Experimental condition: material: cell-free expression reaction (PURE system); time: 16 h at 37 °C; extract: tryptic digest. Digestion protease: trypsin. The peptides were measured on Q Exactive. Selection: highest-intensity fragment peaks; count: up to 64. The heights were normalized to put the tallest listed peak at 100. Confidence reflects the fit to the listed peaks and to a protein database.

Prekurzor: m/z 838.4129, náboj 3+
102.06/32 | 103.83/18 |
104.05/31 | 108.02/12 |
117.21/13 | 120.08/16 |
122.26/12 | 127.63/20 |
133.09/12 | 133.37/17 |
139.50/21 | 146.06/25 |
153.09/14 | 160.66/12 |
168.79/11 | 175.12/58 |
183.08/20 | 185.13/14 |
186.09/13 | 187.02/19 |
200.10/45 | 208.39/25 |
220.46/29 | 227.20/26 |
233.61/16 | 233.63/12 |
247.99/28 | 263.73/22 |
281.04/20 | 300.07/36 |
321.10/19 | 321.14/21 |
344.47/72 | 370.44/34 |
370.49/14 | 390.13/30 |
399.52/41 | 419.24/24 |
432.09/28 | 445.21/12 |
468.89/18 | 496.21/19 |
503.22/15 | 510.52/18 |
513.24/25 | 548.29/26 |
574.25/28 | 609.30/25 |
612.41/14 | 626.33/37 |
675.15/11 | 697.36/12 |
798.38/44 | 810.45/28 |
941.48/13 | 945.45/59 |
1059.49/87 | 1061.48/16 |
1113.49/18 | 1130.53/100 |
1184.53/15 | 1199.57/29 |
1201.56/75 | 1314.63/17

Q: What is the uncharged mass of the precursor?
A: From (m/z − 1.00728) × 3 we get 2512.217 Da.

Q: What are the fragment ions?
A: {"175.12": "y1 +R", "419.24": "y3 +MI", "548.29": "y4 +E", "798.38": "y6 +SY", "945.45": "y7 +F", "1059.49": "y8 +N", "1130.53": "y9 +A", "1201.56": "y10 +A", "1314.63": "y11 +I", "200.10": "b2 +AQ", "513.24": "b5 +QNA", "626.33": "b6 +I", "697.36": "b7 +A", "810.45": "b8 +L", "941.48": "b9 +M", "1199.57": "b11 +EE", "1113.49": "y9-NH3", "1184.53": "y10-NH3", "183.08": "b2-NH3", "496.21": "b5-NH3", "609.30": "b6-NH3", "185.13": "internal AI", "186.09": "internal NA", "390.13": "internal MEE", "445.21": "internal ALME", "503.22": "internal LMEE", "102.06": "imm E", "104.05": "imm M", "120.08": "imm F"}

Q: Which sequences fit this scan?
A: AQQNAIALMEEIAANFSYEMIR
Confidence in the match: secure
Alternative assignments: -

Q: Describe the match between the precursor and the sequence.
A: The mass error is +3.1 ppm, as the calculated m/z is 838.4103.

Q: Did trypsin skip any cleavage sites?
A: None present.

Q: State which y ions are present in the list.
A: y1, y3, y4, y6, y7, y8, y9, y10 and y11.